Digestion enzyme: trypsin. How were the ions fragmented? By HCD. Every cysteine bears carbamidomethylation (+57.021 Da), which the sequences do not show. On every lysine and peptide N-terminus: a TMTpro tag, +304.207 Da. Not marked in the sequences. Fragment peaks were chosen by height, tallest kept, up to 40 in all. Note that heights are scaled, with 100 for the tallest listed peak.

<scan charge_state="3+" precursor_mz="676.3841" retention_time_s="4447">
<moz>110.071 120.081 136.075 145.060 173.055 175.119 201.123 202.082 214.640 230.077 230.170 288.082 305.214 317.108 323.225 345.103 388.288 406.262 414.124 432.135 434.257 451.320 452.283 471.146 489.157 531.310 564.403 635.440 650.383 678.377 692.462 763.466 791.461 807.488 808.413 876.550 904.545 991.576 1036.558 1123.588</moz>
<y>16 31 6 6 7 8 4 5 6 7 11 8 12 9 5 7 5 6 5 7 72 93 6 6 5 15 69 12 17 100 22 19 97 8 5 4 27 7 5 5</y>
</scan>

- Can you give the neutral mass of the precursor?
  2026.130 Da; that is (m/z − 1.00728) times 3.

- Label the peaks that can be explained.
  451.32 [y1 +K], 564.40 [y2 +L], 635.44 [y3 +A], 692.46 [y4 +G], 807.49 [y5 +D], 1036.56 [y8 +GGD], 1123.59 [y9 +S], 434.26 [b1 +E], 531.31 [b2 +P], 678.38 [b3 +F], 791.46 [b4 +L], 904.55 [b5 +L], 991.58 [b6 +S], 406.26 [a1], 650.38 [a3], 763.47 [a4], 876.55 [a5], 145.06 [int(SG)], 173.06 [int(GD)], 201.12 [int(LS)], 202.08 [int(SGG)], 230.08 [int(GGD)], 288.08 [int(GDD)], 317.11 [int(SGGD)], 345.10 [int(GGDD)], 120.08 [immonium F], 305.21 [tag ion]

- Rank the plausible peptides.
    EPFLLSGGDDGALK - secure, 99%